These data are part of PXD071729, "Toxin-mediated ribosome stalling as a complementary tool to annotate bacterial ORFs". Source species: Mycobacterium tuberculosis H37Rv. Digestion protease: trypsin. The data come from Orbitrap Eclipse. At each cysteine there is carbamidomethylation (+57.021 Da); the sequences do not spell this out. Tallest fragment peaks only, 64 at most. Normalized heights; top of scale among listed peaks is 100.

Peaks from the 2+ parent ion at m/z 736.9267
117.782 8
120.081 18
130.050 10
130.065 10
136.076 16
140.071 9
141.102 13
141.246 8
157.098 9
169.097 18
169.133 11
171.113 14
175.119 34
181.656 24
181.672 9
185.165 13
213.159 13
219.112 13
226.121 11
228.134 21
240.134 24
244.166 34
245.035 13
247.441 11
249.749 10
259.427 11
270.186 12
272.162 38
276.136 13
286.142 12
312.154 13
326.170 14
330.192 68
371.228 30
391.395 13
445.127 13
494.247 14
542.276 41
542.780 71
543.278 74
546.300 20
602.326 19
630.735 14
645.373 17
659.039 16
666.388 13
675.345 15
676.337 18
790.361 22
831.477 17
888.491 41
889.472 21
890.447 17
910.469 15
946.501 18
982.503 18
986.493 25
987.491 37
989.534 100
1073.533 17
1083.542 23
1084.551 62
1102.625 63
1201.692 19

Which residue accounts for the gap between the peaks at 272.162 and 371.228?
The interval measures 99.066 and matches valine (V), residue mass 99.068.

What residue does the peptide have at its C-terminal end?
Arginine, written R.

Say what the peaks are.
y1 +R 175.119
y6 546.300
y7 +V 645.373
y9 +SV 831.477
y10 +G 888.491
y11 +T 989.534
y12 +I 1102.625
y13 +V 1201.692
b3 +TGI 272.162
b4 +V 371.228
a3 244.166

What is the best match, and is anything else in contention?
TGIVITGSVVTAGAAR
Confidence: confident, 99%
Competing matches: none found
Probable second peptide in the scan: LPEVGVAGEGAAAPPVDVSEANR (3+), giving b7 666.388, y6 675.345, y9 986.493, y10 1083.542